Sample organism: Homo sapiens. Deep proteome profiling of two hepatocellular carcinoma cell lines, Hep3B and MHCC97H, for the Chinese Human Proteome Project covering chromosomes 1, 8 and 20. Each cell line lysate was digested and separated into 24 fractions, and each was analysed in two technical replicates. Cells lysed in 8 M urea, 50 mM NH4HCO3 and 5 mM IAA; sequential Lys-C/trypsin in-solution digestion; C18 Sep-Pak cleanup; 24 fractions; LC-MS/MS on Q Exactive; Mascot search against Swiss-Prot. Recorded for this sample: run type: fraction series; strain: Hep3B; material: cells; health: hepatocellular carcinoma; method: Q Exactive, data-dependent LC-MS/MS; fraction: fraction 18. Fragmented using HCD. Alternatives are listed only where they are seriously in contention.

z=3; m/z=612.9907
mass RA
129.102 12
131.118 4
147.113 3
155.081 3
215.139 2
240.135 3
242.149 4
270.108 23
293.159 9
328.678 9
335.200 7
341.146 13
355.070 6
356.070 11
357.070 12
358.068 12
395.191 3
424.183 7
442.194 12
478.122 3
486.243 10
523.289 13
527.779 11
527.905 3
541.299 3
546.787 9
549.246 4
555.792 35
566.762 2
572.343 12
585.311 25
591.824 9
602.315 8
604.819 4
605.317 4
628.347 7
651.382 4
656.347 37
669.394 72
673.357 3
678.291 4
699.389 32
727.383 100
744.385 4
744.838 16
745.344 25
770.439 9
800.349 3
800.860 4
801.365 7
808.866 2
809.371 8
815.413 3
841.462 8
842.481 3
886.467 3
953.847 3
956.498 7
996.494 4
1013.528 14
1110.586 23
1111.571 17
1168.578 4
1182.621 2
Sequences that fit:
1) RQSNVAAPGDATPPAEKK (very high)
PTMs: none | Molecular formula: C77H129N25O27 | Calculated mass: 1835.9490 Da | Precursor mass error: +0.7 ppm | Share of listed intensity explained: 69% | Bond coverage: 11 of 17 | Protein match: Serine/threonine-protein phosphatase 1 regulatory subunit 10 (PPP1R10, Q96QC0) | Position in protein: 245-262 | Measured neutral mass: 1835.950 Da
What each peak is: 129.102: y1-H2O; 147.113: y1; 155.081: internal PG; 240.135: internal AAP; 242.149: internal VAA; 270.108: internal PGD; 293.159: b5 2+; 328.678: b6 2+; 335.200: y6 2+; 341.146: internal APGD; 395.191: internal PPAE; 442.194: internal PGDAT; 486.243: b4; 523.289: internal PPAEK; 546.787: y11-H2O 2+; 555.792: y11 2+; 572.343: y5; 585.311: b5; 651.382: y6-H2O; 656.347: b6; 669.394: y6; 699.389: a7; 727.383: b7; 770.439: y7; 956.498: y9; 996.494: b10; 1013.528: y10; 1110.586: y11; 1168.578: b12